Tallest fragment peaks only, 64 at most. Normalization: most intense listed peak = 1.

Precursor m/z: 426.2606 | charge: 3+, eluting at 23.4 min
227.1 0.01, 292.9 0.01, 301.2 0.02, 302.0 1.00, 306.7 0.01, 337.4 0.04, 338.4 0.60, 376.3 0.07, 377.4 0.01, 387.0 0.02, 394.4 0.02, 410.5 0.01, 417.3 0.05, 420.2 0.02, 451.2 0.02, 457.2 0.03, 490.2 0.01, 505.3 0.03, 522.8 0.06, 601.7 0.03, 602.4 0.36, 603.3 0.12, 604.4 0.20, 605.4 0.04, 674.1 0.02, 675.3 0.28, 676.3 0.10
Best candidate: [TMT6plex]-VQFAPEK[TMT6plex] - probable; [TMT6plex]-QMDAILK[TMT6plex] - unlikely
The evidence is split between these peptides.
Mods: a TMT 6/10/11-plex tag on the N-terminus and a TMT 6/10/11-plex tag on K7
Chemical formula: C54[13C]8H99N11[15N]2O15
Monoisotopic mass: 1275.7593 Da
Explained intensity: 91%
Cleavages seen: 5 of 6
Measured neutral mass: 1275.760 Da
Assignments (best match): 376.3: y1+ | 505.3: y2+ | 602.4: y3+ | 302.0: y3++ | 337.4: y4++ | 457.2: b2+ | 604.4: b3+ | 675.3: b4+ | 338.4: b4++ | 451.2: b6++ | 377.4: y1+ iso1 | 603.3: y3+ iso1 | 605.4: b3+ iso1 | 676.3: b4+ iso1

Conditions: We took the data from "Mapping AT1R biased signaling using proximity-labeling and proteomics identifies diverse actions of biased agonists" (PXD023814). Taxon: Homo sapiens. The sample: material: cells (streptavidin-enriched proximity-labeled proteins); genotype: doxycycline-inducible AT1R-APEX overexpression; extract: biotin-streptavidin enrichment; method: TMT multiplexed labeling, Orbitrap. Proteolysis was carried out with trypsin. Fragmentation used: CID. Fragments were measured at unit resolution, so match them within 0.5 m/z.